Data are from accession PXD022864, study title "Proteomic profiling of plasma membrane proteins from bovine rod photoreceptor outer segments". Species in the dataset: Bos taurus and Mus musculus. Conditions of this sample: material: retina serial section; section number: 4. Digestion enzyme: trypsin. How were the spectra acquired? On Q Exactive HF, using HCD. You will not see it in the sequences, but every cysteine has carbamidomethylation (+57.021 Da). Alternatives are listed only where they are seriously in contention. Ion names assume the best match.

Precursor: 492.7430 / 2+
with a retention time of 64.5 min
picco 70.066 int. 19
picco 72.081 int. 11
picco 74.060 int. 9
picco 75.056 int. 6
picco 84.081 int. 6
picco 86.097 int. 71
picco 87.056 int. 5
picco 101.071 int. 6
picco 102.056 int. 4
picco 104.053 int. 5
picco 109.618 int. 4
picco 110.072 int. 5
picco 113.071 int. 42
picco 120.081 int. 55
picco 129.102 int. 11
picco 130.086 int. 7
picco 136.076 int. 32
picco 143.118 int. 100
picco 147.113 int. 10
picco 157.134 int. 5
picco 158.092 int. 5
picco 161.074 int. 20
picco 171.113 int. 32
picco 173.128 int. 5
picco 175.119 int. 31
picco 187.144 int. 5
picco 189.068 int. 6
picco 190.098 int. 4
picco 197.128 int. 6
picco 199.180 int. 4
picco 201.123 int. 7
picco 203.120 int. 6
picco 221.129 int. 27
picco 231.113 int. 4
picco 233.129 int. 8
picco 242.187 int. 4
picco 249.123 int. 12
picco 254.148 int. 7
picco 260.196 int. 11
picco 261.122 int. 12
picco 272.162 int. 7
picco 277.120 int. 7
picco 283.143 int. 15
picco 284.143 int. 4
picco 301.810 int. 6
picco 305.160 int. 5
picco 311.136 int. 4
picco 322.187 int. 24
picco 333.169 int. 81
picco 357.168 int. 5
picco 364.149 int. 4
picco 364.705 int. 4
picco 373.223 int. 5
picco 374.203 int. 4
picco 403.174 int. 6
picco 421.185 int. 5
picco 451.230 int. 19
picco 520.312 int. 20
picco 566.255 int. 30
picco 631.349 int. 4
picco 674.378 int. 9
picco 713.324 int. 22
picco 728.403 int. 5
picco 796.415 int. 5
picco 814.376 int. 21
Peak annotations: {"y_1 +R": 175.119, "y_2 +F": 322.187, "y_3 +E": 451.230, "y_4 +D": 566.255, "y_5 +F": 713.324, "y_5^2+": 357.168, "y_6 +T": 814.376, "b_2 +GI": 171.113, "b_3 +T": 272.162, "y_1-17": 158.092, "y_2-17": 305.160, "b_3-18": 254.148, "a_2": 143.118, "int TF-28": 221.129, "int TF-18": 231.113, "int TF": 249.123, "int EF": 277.120, "int TFD": 364.149, "Imm-T": 74.060, "Imm-L/I": 86.097, "Imm-E": 102.056, "Imm-F": 120.081}
Candidates:
1. GITFDEFR, 99%
Modified residues: none
Elemental formula: C45H65N11O14
Mass error: +0.2 ppm
Explained intensity: 53%
Bond coverage: 6 of 7
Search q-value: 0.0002
Measured neutral mass: 983.471 Da
Order taken from the database: G1-I2